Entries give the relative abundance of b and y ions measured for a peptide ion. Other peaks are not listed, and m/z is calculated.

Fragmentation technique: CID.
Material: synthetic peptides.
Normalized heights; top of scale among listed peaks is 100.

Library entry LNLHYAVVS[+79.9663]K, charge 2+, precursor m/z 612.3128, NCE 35
228.134 49 b2+
314.111 42 y2+
341.218 38 b3+
373.678 3 y6++
413.180 17 y3+
442.207 4 y7++
455.761 3 b8++
478.277 68 b4+
498.749 50 y8++
512.248 70 y4+
539.260 2 b9++
555.771 72 y9++
583.285 49 y5+
641.341 39 b5+
712.378 45 b6+
746.348 39 y6+
811.446 83 b7+
883.407 42 y7+
910.515 100 b8+
996.491 19 y8+
1077.513 2 b9+

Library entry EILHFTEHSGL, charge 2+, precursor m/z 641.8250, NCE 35
243.134 17 b2+
276.155 21 y3+
322.156 1 y6++
356.218 6 b3+
371.200 1 b6++
395.690 14 y7++
413.214 36 y4+
435.721 1 b7++
464.220 80 y8++
493.277 36 b4+
504.251 64 b8++
520.762 94 y9++
542.257 17 y5+
547.767 94 b9++
576.278 71 b10++
577.304 24 y10++
741.393 15 b6+
790.373 100 y7+
870.436 36 b7+
927.432 83 y8+
1007.495 44 b8+
1040.516 22 y9+
1151.548 1 b10+

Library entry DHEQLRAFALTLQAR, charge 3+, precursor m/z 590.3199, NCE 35
175.119 1 y1+
244.153 1 y4++
246.156 1 y2+
253.093 17 b2+
294.677 1 y5++
351.219 1 y6++
374.215 6 y3+
382.136 6 b3+
390.193 5 b6++
425.712 7 b7++
487.299 15 y4+
499.246 9 b8++
510.194 3 b4+
534.765 30 b9++
573.841 9 y10++
588.346 2 y5+
623.278 3 b5+
630.383 12 y11++
641.831 9 b11++
694.412 36 y12++
698.373 1 b12++
701.430 15 y6+
758.933 100 y13++
762.402 10 b13++
772.468 15 y7+
797.920 2 b14++
850.417 1 b7+
919.536 2 y8+
990.573 2 y9+
1068.522 3 b9+